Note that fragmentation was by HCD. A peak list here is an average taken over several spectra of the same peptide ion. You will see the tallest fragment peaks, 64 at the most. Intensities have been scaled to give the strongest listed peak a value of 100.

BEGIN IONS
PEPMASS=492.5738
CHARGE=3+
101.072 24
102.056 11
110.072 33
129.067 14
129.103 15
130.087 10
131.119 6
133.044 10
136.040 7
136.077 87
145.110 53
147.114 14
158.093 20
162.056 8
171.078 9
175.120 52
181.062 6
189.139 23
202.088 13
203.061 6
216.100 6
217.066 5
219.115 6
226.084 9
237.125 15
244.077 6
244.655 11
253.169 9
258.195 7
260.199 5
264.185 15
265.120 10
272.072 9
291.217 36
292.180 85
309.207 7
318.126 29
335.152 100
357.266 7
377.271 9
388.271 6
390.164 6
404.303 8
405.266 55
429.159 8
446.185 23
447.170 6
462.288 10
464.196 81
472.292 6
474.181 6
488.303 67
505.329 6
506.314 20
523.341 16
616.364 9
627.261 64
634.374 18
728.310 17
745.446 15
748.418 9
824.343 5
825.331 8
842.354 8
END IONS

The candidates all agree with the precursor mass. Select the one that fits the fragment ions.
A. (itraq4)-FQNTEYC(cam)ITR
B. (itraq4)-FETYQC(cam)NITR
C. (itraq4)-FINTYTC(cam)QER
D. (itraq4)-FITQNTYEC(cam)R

D; (itraq4)-FITQNTYEC(cam)R.

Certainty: secure, 99%
Ions assigned:
101.072 → Q immonium
102.056 → E immonium
133.044 → C(cam) immonium
136.077 → Y immonium
145.110 → tag ion
158.093 → y1-NH3
175.120 → y1
216.100 → internal NT
237.125 → internal TY-CO
264.185 → a1
265.120 → internal TY
292.180 → b1
318.126 → y2-NH3
335.152 → y2
377.271 → a2
405.266 → b2
446.185 → y3-H2O
447.170 → y3-NH3
464.196 → y3
488.303 → b3-H2O
506.314 → b3
616.364 → b4-H2O
627.261 → y4
634.374 → b4
728.310 → y5
748.418 → b5
824.343 → y6-H2O
825.331 → y6-NH3
842.354 → y6